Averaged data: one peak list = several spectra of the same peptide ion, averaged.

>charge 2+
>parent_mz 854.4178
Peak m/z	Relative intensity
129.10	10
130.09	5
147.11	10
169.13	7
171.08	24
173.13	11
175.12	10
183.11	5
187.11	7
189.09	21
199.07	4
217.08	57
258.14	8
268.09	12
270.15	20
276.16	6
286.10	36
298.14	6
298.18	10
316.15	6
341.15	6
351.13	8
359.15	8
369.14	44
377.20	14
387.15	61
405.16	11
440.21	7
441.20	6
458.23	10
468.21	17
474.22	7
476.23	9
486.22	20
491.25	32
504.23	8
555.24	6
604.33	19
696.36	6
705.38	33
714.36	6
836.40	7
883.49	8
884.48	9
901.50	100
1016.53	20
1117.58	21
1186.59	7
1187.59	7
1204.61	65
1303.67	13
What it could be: {"TDSTVSTDPVTLNTEK": "99%"}
Modified residues: none
Elemental formula: C70H118N18O31
Intensity explained: 74%
Backbone bonds with an ion: 12 of 15
Order taken from the database: T1-D2, S3-T4, P9-V10
Peaks accounted for: 129.10 y1-18 | 130.09 y1-17 | 147.11 y1 | 187.11 VS internal | 189.09 a2 | 199.07 b2-18 | 217.08 b2 | 258.14 y2-18 | 276.16 y2 | 286.10 b3-18 | 298.18 PVT internal | 377.20 y3 | 387.15 b4-18 | 405.16 b4 | 458.23 LNTE internal | 474.22 y4-17 | 476.23 a5 | 486.22 b5-18 | 491.25 y4 | 504.23 b5 | 604.33 y5 | 705.38 y6 | 883.49 y8-18 | 884.48 y8-17 | 901.50 y8 | 1016.53 y9 | 1117.58 y10 | 1186.59 y11-18 | 1187.59 y11-17 | 1204.61 y11 | 1303.67 y12

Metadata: Taxonomy: Escherichia coli. Fragmentation used: HCD.